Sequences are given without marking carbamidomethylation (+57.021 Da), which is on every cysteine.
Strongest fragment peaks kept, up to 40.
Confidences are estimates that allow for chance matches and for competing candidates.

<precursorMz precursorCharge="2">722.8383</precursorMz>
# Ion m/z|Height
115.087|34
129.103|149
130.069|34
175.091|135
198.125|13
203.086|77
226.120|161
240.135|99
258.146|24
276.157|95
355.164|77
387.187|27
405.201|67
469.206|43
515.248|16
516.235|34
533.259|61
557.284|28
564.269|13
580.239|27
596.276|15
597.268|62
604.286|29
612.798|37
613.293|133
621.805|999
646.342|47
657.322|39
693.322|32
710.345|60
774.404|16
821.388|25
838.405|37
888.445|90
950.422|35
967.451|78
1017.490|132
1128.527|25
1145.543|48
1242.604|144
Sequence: MAPQENQLQEKE (firm)
Mods: none; Theoretical neutral mass: 1443.6664 Da; Precursor error: -3.0 ppm; Matched intensity: 81%; Protein: DNA repair protein XRCC4 (XRCC4, Q13426); Location: 286-297; Species: Homo sapiens; Measured neutral mass: 1443.662 Da
Identified fragments:
- a2, 175.091
- internal-PQ-CO, 198.125
- b2, 203.086
- internal-PQ, 226.120
- y2-H2O, 258.146
- y2, 276.157
- internal-PQE, 355.164
- y3-H2O, 387.187
- y3, 405.201
- internal-PQEN, 469.206
- y4-H2O, 515.248
- y4-NH3, 516.235
- y4, 533.259
- y9-H2O++, 564.269
- internal-PQENQ, 597.268
- y10-H2O++, 612.798
- y10-NH3++, 613.293
- y10++, 621.805
- y5, 646.342
- y11++, 657.322
- internal-PQENQL, 710.345
- y6, 774.404
- y7, 888.445
- y8, 1017.490
- y9-NH3, 1128.527
- y9, 1145.543
- y10, 1242.604

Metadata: Species: Homo sapiens. Frag. method: HCD.